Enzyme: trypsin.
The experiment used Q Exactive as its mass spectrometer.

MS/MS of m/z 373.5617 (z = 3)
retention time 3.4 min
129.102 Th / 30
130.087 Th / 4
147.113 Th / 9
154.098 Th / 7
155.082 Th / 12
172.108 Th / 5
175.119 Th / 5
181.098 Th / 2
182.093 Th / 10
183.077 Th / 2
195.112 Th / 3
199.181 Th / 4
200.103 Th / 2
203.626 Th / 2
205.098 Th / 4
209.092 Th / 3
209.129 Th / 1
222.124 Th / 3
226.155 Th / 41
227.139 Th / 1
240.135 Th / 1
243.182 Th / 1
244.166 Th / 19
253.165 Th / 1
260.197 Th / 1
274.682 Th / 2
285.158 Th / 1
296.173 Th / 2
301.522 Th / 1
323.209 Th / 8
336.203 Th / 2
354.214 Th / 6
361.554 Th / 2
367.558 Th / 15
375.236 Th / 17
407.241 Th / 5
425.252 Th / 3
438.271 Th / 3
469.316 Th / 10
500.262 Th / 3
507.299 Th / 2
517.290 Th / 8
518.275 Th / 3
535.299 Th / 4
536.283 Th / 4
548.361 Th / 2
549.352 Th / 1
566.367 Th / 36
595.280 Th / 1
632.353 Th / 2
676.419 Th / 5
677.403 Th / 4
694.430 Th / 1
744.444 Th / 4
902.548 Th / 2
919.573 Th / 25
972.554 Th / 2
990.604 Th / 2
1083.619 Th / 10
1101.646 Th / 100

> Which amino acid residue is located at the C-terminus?
Lysine (K)

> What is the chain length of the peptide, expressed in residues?
It has 10 residues.

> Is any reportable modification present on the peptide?
No modifications to list.

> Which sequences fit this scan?
#1 QAPKQPPKPK (0.99)

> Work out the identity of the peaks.
y1-H2O = 129.102; y1-NH3 = 130.087; y1 = 147.113; a2 = 172.108; b2-H2O = 182.093; b2-NH3 = 183.077; b2 = 200.103; y2-H2O = 226.155; y2-NH3 = 227.139; y2 = 244.166; PPK internal = 323.209; PKQ internal = 354.214; parent-H2O+++ = 367.558; b4-H2O = 407.241; b4 = 425.252; y4 = 469.316; b5-H2O = 535.299; b5-NH3 = 536.283; y5 = 566.367; b6-H2O = 632.353; PKQPPK internal = 676.419; y6-NH3 = 677.403; y6 = 694.430; y8-NH3 = 902.548; y8 = 919.573; y9 = 990.604

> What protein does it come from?
Structural polyprotein (P03316, Sindbis virus), residues 74 to 83; it is shared, with other genes numbering 163.